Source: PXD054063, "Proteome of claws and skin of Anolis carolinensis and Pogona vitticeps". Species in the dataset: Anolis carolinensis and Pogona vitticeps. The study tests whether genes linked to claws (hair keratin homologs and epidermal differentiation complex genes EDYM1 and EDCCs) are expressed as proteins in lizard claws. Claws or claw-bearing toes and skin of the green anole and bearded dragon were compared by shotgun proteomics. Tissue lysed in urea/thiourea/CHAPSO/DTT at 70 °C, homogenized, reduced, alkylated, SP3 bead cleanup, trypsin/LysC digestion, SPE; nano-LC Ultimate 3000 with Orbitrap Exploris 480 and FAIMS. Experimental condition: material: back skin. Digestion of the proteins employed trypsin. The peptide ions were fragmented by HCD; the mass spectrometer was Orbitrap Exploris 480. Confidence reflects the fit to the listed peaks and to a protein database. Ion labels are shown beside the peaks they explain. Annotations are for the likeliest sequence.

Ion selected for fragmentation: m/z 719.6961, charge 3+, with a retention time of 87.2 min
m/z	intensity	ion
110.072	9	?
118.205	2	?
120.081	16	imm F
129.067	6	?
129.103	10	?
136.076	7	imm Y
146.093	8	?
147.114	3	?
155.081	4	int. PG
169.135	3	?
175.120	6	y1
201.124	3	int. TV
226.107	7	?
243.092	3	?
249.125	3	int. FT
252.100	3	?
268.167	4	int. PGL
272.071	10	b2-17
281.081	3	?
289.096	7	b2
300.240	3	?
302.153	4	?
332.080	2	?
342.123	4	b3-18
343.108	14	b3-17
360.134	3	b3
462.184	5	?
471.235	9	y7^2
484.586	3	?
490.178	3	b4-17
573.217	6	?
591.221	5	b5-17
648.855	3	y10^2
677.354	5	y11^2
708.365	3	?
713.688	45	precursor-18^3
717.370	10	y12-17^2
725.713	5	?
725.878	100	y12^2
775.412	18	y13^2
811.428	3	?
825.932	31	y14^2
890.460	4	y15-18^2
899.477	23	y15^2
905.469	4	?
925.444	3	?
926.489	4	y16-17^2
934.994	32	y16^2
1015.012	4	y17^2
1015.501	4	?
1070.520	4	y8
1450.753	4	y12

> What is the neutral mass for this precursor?
2156.066 Da, where the mass equals 3 times (m/z − 1.00728).

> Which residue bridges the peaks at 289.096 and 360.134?
Difference 71.038, in line with alanine (A) (residue mass 71.037).

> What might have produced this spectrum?
  QC[+57.0215]AFTVPGLIEGNEYRFR 0.99

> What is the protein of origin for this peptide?
Titin (TTN, A0ABM5EUM0, Pogona vitticeps), residues 19936 to 19953.

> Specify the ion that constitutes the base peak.
The peak at m/z 725.878 is the ion y12^2, which here means the last 12 residues (PGLIEGNEYRFR), charge 2+.

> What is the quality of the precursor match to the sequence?
theoretical_mz=719.6897; error=+8.9 ppm.

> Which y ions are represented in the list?
y1, y7, y8, y10, y11, y12, y13, y14, y15, y16 and y17.